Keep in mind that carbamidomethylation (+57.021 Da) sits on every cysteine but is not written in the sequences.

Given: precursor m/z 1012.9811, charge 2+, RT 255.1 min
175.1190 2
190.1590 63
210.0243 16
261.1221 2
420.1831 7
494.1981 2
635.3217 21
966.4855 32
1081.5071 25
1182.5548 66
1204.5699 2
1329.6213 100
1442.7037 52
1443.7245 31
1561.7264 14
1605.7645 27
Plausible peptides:
  GGASFYLFTDSMINQFAR [90%]
Mods: none
Theoretical neutral mass: 2023.9462 Da
Error: +0.7 ppm
Matched intensity: 72%
Backbone bonds with an ion: 8 of 17
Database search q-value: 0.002
Protein's organism: Pseudomonas putida
Precursor neutral mass: 2023.948 Da
Specificity: one end was not made by the enzyme
Assigned peaks: 175.1190 y(1), 420.1831 b(5), 635.3217 y(5), 966.4855 y(8), 1081.5071 y(9), 1182.5548 y(10), 1329.6213 y(11), 1442.7037 y(12), 1605.7645 y(13)

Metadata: Sampled organism(s): Pseudomonas putida KT2440. Conditions of this sample: strain: PaW85 (KT2440 isogenic); material: whole cells; genotype: truA deletion; medium: M9 glucose + casamino acids; time: mid-log phase. Proteins were subjected to digestion with trypsin. Spectra from LTQ Orbitrap XL.